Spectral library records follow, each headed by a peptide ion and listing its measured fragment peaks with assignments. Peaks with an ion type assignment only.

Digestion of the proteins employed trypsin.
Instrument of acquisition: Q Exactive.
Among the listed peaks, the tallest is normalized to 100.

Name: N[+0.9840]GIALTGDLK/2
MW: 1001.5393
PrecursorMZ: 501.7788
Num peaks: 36
101.108 2 Imm-K
129.103 34 y1-H2O
130.087 21 y1-NH3
143.118 15 internal GI-CO
145.061 17 a2
147.113 46 y1
157.134 30 internal IA-CO
159.077 7 internal TG
171.113 6 internal GI
173.056 20 b2
185.129 25 internal IA
187.144 5 internal LT-CO
197.129 2 internal LT-H2O
215.139 12 internal LT
242.187 9 y2-H2O
243.169 2 y2-NH3
256.093 2 internal TGD-H2O
258.145 35 a3
260.198 92 y2
268.130 10 b3-H2O
274.104 73 internal TGD
286.140 33 b3
329.183 22 a4
357.177 9 b4
375.225 9 y3
387.189 33 internal LTGD
414.236 3 y4-H2O
432.247 33 y4
515.284 4 y5-H2O
533.295 70 y5
543.315 4 a6
553.297 5 b6-H2O
571.308 4 b6
646.379 67 y6
699.401 5 y7-H2O
717.415 100 y7
Confidence: 0.99

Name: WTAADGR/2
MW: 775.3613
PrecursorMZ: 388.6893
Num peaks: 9
158.093 5 y1-NH3
159.092 76 Imm-W
175.120 8 y1
215.115 11 y2-NH3
232.141 100 y2
347.170 6 y3
418.205 10 y4
489.241 21 y5
590.290 29 y6
Confidence: 0.99